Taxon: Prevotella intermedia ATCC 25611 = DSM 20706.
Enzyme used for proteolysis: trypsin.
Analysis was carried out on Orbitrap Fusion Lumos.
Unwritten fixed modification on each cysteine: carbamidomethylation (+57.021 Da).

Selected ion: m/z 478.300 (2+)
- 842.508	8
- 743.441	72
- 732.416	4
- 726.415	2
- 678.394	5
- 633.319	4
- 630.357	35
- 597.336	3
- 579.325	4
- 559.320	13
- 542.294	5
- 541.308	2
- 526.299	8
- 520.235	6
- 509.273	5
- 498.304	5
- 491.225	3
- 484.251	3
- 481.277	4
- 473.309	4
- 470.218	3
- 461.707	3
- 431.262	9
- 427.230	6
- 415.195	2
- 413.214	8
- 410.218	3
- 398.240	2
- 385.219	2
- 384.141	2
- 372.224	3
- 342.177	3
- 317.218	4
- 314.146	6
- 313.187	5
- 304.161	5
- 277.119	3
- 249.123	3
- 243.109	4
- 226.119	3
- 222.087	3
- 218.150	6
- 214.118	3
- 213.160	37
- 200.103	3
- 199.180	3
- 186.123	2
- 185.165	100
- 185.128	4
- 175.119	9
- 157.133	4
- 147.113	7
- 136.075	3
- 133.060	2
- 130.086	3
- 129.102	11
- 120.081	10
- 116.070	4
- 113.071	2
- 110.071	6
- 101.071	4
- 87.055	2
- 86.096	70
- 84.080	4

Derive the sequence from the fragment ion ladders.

In neutral form, the 2+ precursor at m/z 478.300 has a mass of 954.585 Da.

We read the y series from the C-terminus, starting from water plus a proton (19.018):
y1 147.113: +128.095 = K
y2 218.150: +71.037 = A
y3 317.218: +99.068 = V
y4 431.262: +114.044 = N
y5 559.320: +128.058 = Q
y6 630.357: +71.037 = A
y7 743.441: +113.084 = L/I
y8 842.508: +99.067 = V
MH+ - last y ion: 113.08 = L/I

The peptide comes out as LVLAQNVAK, calculated mass 954.586 Da. The steps do not tell L from I, so the letters chosen there are not shown by the ladders.

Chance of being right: 99%
Annotation:
84.08: immonium K-NH3
86.10: immonium L/I
87.06: immonium N
101.07: immonium Q
129.10: y1-H2O
130.09: y1-NH3
147.11: y1
157.13: int LA-CO
185.13: int LA
185.17: a2
186.12: int NV-CO
200.10: int AQ
213.16: b2
214.12: int NV
218.15: y2
243.11: int QN
313.19: int LAQ
314.15: int AQN
317.22: y3
342.18: int QNV
372.22: y7²⁺
413.21: int AQNV
427.23: int LAQN
431.26: y4
542.29: y5-NH3
559.32: y5
630.36: y6
726.42: y7-NH3
743.44: y7
842.51: y8